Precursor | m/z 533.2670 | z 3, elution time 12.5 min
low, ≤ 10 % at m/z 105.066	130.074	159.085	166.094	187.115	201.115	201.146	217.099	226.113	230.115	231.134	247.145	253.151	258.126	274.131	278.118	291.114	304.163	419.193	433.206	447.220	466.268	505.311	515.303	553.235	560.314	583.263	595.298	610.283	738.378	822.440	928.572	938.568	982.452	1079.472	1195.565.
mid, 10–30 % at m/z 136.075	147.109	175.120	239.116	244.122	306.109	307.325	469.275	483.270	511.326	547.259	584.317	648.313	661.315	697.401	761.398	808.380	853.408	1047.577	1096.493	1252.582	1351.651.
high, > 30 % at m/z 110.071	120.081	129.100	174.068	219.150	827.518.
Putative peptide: FVVGVNEDKYNGEK (prob. 0.99)
Mods: none; Mass error: +0.5 ppm; Share of listed intensity explained: 31%; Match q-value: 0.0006; Precursor neutral mass: 1596.779 Da; Peptide ends: one end was not made by the enzyme
Fragment matches:
120.081 → immonium F
136.075 → immonium Y
219.150 → a(2)
247.145 → b(2)
447.220 → y(4)
610.283 → y(5)
738.378 → y(6)
853.408 → y(7)
982.452 → y(8)
1079.472 → y(9)-NH3
1096.493 → y(9)
1195.565 → y(10)
1252.582 → y(11)
1351.651 → y(12)

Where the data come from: The protease used was trypsin.